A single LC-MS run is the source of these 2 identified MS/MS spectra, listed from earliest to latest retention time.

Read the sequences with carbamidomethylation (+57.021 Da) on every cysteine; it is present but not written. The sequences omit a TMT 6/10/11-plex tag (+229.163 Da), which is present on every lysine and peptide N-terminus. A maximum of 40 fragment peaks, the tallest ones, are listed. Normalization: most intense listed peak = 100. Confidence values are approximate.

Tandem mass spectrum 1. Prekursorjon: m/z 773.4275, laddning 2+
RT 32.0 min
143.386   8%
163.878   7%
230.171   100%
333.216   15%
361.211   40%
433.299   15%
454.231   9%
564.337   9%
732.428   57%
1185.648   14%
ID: MPINEPAMGK
Chance of being right: 90%
Mass error: -3.6 ppm
Bonds covered: 4 of 9
Fragment matches:
  433.30 y2
  564.34 y3
  732.43 y5
  1185.65 y9
  361.21 b1
  333.22 a1
  454.23 int(PINE)
  230.17 intact tag

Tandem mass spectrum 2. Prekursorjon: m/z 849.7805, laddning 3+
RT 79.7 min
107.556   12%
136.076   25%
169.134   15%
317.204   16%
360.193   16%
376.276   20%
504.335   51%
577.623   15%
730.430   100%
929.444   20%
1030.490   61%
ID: SPEEGAETPVYLAMLPEGAK
Chance of being right: 90%
Mass error: -5.8 ppm
Bonds covered: 6 of 19
Source protein: carbonyl reductase (NADPH) (cbr1l, A0A8N7UZW2)
Fragment matches:
  376.28 y1
  504.34 y3
  730.43 y5
  317.20 b1
  929.44 b7
  1030.49 b8
  360.19 int(PVY)
  136.08 immonium Y

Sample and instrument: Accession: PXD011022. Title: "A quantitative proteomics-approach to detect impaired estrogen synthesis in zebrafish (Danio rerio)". The sample is from Danio rerio. Zebrafish were exposed for 21 days to the aromatase inhibitor fadrozole at 0, 0.1, 1 and 10 µg/L in a fish short-term reproduction assay to link aromatase inhibition with reproductive effects. Liver and gonad proteomes of each sex were quantified by TMT-6plex, with the dose groups and replicates pooled into one multiplexed run per tissue. Sample conditions: material: liver; time: 21 days exposure. The protease used was trypsin. The mass spectrometer used for acquisition was Q Exactive.